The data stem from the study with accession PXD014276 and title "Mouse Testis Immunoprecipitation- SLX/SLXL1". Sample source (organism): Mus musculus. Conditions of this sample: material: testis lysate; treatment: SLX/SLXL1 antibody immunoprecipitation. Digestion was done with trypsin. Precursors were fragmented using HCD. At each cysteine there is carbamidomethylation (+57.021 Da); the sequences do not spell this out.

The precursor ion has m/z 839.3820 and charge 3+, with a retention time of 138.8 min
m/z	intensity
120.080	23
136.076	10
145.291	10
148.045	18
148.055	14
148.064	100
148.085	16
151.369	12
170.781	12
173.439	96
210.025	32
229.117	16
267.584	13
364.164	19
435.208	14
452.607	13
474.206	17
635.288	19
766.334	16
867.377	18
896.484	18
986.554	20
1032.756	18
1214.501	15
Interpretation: AALAQLQEAFQMTDMTMEAACGK
Confidence: 0.90
Other possibilities: none
Calculated monoisotopic mass: 2515.1215 Da; Explained intensity: 25%; Bonds covered: 7 of 22; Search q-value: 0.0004; From protein: Perilipin-4 (Plin4, O88492); Species: Mus musculus; Precursor neutral mass: 2515.124 Da
Fragment annotation: 120.080 F immonium, 635.288 y6, 364.164 y3, 896.484 b9, 867.377 y8, 766.334 y7, 1214.501 y11, 435.208 y4